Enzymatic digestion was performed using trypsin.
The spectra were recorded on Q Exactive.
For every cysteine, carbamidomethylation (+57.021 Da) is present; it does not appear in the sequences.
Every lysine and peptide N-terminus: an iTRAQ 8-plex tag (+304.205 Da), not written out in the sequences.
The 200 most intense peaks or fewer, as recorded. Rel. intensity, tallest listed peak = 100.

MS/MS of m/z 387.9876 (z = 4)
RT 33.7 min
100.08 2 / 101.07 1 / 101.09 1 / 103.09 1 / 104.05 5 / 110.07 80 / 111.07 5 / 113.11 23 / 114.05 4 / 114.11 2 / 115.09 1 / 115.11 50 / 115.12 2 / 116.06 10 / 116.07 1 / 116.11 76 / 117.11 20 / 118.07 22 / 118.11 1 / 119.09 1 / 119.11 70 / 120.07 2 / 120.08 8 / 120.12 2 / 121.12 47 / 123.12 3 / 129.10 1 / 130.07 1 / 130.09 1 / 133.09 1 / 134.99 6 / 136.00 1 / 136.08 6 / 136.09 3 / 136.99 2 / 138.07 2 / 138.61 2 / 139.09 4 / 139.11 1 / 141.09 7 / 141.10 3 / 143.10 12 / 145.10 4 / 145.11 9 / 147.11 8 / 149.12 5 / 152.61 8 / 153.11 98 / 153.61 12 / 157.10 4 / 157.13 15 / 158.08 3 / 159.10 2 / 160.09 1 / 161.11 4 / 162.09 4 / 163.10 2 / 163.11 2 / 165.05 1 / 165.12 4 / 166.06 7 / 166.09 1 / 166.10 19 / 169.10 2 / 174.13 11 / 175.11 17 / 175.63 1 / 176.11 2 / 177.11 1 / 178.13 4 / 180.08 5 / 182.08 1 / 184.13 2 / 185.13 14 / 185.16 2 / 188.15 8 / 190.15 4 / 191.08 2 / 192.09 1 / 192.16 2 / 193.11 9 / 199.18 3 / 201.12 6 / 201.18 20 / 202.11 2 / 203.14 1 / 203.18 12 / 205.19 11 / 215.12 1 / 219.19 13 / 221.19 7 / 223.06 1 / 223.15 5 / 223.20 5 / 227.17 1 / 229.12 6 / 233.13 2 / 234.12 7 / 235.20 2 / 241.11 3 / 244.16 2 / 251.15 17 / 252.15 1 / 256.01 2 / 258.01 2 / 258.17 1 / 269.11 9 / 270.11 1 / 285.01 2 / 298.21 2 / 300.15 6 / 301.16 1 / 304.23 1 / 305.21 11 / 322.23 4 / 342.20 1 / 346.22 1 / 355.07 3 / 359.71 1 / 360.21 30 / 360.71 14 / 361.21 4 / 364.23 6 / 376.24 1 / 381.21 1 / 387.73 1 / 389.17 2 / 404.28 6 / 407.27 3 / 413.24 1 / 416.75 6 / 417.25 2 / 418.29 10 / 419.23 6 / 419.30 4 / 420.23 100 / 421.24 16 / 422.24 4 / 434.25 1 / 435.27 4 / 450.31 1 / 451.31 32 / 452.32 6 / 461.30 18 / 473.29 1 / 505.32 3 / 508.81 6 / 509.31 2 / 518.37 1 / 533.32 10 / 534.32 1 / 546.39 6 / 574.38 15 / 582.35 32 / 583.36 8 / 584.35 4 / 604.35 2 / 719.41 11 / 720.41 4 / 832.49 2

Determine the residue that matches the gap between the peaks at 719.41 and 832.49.
Here the gap is 113.08, a match for leucine or isoleucine (L/I) with its residue mass of 113.08.

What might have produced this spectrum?
* DIALLHMK 0.99

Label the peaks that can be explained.
104.05 -> imm M, 110.07 -> imm H, 111.07 -> imm H iso1, 113.11 -> tag reporter, 114.11 -> tag reporter, 115.11 -> tag reporter, 115.12 -> tag reporter, 116.11 -> tag reporter, 117.11 -> tag reporter, 118.11 -> tag reporter, 119.11 -> tag reporter, 120.12 -> tag reporter, 121.12 -> tag reporter, 298.21 -> IAL internal, 305.21 -> whole tag, 360.21 -> y3++, 360.71 -> y3++ iso1, 361.21 -> y3++ iso2, 416.75 -> y4++, 417.25 -> y4++ iso1, 420.23 -> b1, 421.24 -> b1 iso1, 422.24 -> b1 iso2, 435.27 -> ALLH internal, 451.31 -> y1, 452.32 -> y1 iso1, 473.29 -> y5++, 505.32 -> a2, 508.81 -> y6++, 533.32 -> b2, 534.32 -> b2 iso1, 582.35 -> y2, 583.36 -> y2 iso1, 604.35 -> b3, 719.41 -> y3, 720.41 -> y3 iso1, 832.49 -> y4

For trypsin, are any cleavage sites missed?
The peptide contains none.

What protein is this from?
Prothrombin (A0A977SP97), residues 458 to 465; it is shared, with other genes numbering 1.

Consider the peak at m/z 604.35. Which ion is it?
The ion b3 gives the peak at m/z 604.35; it corresponds to the first 3 residues (DIA), charge 1+.